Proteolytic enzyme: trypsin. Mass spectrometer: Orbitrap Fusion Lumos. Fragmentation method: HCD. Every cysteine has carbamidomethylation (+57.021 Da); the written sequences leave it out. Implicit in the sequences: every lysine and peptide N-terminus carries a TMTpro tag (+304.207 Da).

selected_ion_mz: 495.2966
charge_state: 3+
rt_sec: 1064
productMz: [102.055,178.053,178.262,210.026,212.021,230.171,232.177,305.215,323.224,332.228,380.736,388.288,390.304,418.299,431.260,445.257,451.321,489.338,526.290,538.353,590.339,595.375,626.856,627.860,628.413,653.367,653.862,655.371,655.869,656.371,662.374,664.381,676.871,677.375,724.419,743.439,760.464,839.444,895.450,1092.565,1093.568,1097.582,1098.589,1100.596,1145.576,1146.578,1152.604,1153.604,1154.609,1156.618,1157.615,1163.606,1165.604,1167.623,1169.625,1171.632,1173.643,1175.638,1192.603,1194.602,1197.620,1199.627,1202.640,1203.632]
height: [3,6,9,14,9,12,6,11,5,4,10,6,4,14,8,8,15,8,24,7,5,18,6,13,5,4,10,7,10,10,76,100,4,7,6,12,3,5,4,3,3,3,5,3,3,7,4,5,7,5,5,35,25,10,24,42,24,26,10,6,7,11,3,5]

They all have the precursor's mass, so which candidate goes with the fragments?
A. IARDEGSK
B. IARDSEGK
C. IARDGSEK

Selected: A, IARDEGSK.

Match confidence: very high, 99%
Marked peaks:
* 595.375 = y3
* 451.321 = y1
* 418.299 = b1
* 743.439 = b4-NH3
* 305.215 = tag ion
* 380.736 = b4^2
* 489.338 = b2
* 445.257 = b5^2
* 538.353 = y2
* 724.419 = y4
* 839.444 = y5
* 323.224 = b3^2
* 628.413 = b3-NH3
* 390.304 = a1
* 760.464 = b4
* 102.055 = imm. E